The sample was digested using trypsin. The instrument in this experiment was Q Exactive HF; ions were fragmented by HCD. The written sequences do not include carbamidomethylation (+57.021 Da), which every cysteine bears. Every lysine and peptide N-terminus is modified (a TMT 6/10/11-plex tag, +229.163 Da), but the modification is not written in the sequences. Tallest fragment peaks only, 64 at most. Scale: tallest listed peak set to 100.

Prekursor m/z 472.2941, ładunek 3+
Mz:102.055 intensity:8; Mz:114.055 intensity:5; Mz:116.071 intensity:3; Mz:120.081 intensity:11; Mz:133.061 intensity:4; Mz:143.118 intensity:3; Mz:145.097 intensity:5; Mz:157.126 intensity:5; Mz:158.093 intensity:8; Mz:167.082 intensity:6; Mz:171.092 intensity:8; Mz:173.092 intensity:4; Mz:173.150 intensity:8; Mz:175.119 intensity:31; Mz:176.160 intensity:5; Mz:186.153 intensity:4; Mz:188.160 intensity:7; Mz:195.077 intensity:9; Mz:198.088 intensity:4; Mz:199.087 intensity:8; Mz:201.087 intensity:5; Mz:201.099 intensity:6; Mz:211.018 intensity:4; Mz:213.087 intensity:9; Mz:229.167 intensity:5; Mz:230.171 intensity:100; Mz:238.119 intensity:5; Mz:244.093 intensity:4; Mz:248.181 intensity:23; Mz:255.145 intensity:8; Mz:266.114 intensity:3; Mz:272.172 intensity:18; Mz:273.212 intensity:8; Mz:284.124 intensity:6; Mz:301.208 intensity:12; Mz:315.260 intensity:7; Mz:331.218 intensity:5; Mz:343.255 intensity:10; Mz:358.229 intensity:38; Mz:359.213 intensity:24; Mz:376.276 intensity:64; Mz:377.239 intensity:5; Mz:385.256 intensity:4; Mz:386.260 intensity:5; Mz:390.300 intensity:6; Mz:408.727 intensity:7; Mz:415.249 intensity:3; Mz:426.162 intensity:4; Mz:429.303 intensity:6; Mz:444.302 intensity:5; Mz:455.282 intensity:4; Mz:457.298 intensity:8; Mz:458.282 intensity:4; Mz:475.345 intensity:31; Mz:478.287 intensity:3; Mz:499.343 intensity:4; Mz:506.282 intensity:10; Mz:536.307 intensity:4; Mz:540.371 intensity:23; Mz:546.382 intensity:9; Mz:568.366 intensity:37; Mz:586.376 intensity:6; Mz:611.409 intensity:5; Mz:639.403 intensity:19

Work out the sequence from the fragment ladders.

The 3+ precursor ion, m/z 472.2941, has neutral mass 1413.860 Da.

The y series goes from the C-terminus, and its starting value is water plus a proton (19.018):
y1 376.276: +357.258 = K(+229.16)
y2 475.345: +99.069 = V
y3 546.382: +71.037 = A
Remaining mass between the last y ion and MH+: 868.49 = unidentified residues

b ladder, read from the N-terminal end, beginning with a proton (1.007):
b1 301.208: +300.201 = A with the terminal +229.16
b2 358.229: +57.021 = G
b3 455.282: +97.053 = P
b4 568.366: +113.084 = L/I
b5 639.403: +71.037 = A

From b 639.403, y 546.382 and the neutral mass: 230.09 = a gap, perhaps E + T, or M + V

Result: AGPLA<230.09>AVK, incomplete where a mass is shown. Read L as L or I.

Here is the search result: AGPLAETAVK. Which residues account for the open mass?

ET accounts for the 230.09 gap (calc. 230.090).
Peptide mass: 1413.860 Da (calculated).

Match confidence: 0.99
Marked peaks: 102.06 E immonium, 230.17 cleaved tag, 273.21 a1, 301.21 b1, 358.23 b2, 376.28 y1, 415.25 y6-H2O++, 455.28 b3, 475.35 y2, 540.37 a4, 546.38 y3, 568.37 b4, 611.41 a5, 639.40 b5